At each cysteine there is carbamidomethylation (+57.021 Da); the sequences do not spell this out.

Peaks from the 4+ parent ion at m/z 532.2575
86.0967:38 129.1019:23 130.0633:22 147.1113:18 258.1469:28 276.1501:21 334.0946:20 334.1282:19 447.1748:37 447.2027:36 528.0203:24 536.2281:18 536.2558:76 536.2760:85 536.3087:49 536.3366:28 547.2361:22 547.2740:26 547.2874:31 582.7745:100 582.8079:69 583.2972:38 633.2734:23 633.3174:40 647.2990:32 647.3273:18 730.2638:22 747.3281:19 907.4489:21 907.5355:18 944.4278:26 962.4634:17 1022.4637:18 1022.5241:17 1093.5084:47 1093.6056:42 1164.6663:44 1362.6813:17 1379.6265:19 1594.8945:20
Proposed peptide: LGEM[+15.9949]WNNTAADDKQPYEK, probability 0.98
Precursor mass error: +27.6 ppm
Matched intensity: 52%
Cleavages seen: 11 of 17
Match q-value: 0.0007
Precursor neutral mass: 2125.001 Da
Order taken from the database: L1-M4, D12-Q14, P15-Y16
Ions assigned:
- 86.0967: immonium L/I
- 129.1019: y1-H2O
- 130.0633: y2-NH3 2+
- 147.1113: y1
- 258.1469: y2-H2O
- 276.1501: y2
- 447.2027: b4
- 536.2760: y4
- 547.2740: y9 2+
- 582.7745: y10 2+
- 633.2734: b5
- 633.3174: y11 2+
- 647.2990: y5-NH3
- 730.2638: b6-NH3
- 747.3281: b6
- 907.4489: y7
- 944.4278: b8-H2O
- 1022.4637: y8
- 1093.5084: y9
- 1379.6265: y12

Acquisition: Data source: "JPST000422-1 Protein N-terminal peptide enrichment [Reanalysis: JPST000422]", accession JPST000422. HEK293T lysate in PTS buffer, TrypN digestion, SDB StageTip desalting; SCX HPLC (BioIEX) KCl gradient at pH 2.6, 1-min fractions; C18 nanoLC-MS/MS on Orbitrap Fusion Lumos, HCD top10. Sample conditions: run type: fraction series; organism: Homo sapiens; strain: HEK293T; material: cells; extract: TrypN digest, SCX salt gradient fractionation; fraction: SCX fraction 28. For digestion, trypsin was used. Measured on Orbitrap Fusion Lumos.